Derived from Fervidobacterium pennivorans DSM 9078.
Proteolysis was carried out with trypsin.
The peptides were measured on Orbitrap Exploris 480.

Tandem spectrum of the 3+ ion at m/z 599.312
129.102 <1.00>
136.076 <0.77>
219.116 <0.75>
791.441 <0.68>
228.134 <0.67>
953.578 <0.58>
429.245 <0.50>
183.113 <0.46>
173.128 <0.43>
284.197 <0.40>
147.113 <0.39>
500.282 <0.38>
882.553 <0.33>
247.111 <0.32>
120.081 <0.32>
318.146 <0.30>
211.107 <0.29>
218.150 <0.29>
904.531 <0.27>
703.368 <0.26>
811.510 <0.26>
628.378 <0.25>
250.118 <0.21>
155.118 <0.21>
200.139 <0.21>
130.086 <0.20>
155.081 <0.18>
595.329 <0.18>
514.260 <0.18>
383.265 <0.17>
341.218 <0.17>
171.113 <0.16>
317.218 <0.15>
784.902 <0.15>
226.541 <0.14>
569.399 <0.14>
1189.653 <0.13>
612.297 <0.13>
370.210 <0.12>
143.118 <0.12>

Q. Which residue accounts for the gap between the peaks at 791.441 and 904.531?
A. Difference 113.090, in line with leucine or isoleucine (L/I) (residue mass 113.084).

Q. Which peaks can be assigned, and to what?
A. 147.113 -> y1 +K, 218.150 -> y2 +A, 429.245 -> y4 +PN, 500.282 -> y5 +A, 628.378 -> y6 +K, 791.441 -> y7 +Y, 904.531 -> y8 +I, 1189.653 -> y11 +GDL, 595.329 -> y11^2+, 703.368 -> y13^2+ +SE, 784.902 -> y14^2+ +Y, 228.134 -> b2 +LN, 129.102 -> y1-H2O, 130.086 -> y1-NH3, 211.107 -> b2-NH3, 200.139 -> a2, 136.076 -> imm. Y

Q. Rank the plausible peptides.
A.
* LNYSEGDLIYKAPNAK (confident, 99%)